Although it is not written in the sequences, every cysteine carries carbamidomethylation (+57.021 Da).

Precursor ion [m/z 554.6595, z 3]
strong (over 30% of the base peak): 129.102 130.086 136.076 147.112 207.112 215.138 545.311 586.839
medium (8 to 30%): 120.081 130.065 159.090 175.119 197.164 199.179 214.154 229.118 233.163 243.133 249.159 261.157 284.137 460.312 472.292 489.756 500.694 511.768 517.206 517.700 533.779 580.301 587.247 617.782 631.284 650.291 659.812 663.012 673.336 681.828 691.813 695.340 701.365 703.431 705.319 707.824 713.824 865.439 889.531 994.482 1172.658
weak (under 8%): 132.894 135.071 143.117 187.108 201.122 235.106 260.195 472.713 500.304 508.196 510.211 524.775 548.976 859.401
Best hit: KLFTPWSVKDVTIK - 0.90
Elemental formula: C80H128N18O20
Calculated monoisotopic mass: 1660.9552 Da
Error: +0.9 ppm
Bond coverage: 6 of 13
Protein: NADPH dehydrogenase (namA, A0ABM5LYM7)
Order taken from the database: K1-T4, P5-W6, S7-V8, K9-D10, V11-T12
Peak labels:
129.102 → y1-H2O
586.839 → y10++
147.112 → y1
130.086 → y1-NH3
120.081 → immonium F
1172.658 → y10
889.531 → y8
159.090 → immonium W
703.431 → y6
460.312 → y4
472.292 → b4-H2O
548.976 → parent-NH3+++
260.195 → y2

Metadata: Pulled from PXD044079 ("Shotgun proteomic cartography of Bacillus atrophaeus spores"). Source organism: Bacillus atrophaeus ATCC 9372. The sample: strain: ATCC 9372; material: spores; extract: SDS-PAGE single band, trypsin digest. The proteins underwent trypsin digestion. The instrument in this experiment was Q Exactive HF.